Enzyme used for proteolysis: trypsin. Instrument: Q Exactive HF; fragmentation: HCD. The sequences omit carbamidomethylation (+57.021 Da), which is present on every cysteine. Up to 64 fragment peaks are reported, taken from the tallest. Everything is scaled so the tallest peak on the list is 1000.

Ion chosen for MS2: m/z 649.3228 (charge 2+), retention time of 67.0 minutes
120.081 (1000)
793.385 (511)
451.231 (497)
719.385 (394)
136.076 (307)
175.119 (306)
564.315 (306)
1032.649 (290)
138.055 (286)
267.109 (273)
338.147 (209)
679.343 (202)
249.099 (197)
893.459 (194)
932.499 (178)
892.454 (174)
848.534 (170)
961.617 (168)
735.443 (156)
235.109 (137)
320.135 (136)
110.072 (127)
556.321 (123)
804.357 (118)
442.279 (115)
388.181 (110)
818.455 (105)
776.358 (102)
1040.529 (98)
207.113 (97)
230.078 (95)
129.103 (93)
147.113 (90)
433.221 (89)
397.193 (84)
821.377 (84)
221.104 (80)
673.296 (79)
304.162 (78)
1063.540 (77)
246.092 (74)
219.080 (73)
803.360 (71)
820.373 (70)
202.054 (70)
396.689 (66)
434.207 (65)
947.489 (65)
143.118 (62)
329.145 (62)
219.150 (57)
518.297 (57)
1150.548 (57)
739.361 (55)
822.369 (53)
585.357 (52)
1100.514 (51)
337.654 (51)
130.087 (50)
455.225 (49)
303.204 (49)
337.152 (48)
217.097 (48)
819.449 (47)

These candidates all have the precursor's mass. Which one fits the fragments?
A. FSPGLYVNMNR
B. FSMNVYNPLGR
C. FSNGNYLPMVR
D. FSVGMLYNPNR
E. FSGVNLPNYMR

Result: B, FSMNVYNPLGR. b and y ions matched in the spectrum: 5 for A, 8 for B, 5 for C, 4 for D and 4 for E.

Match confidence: 0.99
Peak labels:
175.119,y1 +R
442.279,y4 +PLG
556.321,y5 +N
719.385,y6 +Y
818.455,y7 +V
932.499,y8 +N
1063.540,y9 +M
235.109,b2 +FS
217.097,b2-18
207.113,a2
120.081,immonium F
136.076,immonium Y
Likely also present: EHALLAFTLGVK (2+), giving y1 147.113, b2 267.109, y3 303.204, b3 338.147, b4 451.231, b5 564.315, y7 735.443, y9 961.617, y10 1032.649